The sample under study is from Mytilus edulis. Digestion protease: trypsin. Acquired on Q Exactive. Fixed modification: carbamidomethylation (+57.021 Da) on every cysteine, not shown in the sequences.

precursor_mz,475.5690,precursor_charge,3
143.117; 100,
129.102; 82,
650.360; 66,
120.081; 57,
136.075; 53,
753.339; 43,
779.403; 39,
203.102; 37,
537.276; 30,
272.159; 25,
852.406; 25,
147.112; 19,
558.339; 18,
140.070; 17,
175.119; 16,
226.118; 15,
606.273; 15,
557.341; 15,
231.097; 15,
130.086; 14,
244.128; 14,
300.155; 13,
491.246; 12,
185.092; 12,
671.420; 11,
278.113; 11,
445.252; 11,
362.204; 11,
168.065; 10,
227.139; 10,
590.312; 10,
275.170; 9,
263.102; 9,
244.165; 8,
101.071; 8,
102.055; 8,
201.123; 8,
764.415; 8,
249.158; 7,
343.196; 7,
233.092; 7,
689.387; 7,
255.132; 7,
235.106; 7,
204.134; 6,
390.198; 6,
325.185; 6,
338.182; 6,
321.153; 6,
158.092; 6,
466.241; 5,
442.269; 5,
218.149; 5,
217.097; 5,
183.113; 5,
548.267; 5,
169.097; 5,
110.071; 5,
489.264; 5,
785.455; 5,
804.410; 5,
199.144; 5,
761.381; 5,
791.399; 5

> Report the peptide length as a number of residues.
13 residues in total.

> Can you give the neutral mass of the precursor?
Neutral mass = 3 × (m/z − 1.00728) = 1423.685 Da.

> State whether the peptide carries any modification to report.
No, there is none to report.

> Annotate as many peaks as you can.
147.112: y1 +K, 218.149: y2 +A, 275.170: y3 +G, 362.204: y4 +S, 491.246: y5 +E, 606.273: y6 +D, 753.339: y7 +F, 852.406: y8 +V, 548.267: y10^2 +DK, 231.097: b2 +TE, 129.102: y1-18, 130.086: y1-17, 201.123: y2-17, 203.102: a2, 343.196: internal-VDK, 102.055: imm E, 120.081: imm F

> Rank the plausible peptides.
TEVDKVFDESGAK
Chance of being right: 99%

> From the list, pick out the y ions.
y1, y2, y3, y4, y5, y6, y7, y8 and y10.

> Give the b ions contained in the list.
b2.

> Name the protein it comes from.
1-phosphatidylinositol 4,5-bisphosphate phosphodiesterase (MEDL_34141, A0A8S3SHQ6), residues 227 to 239.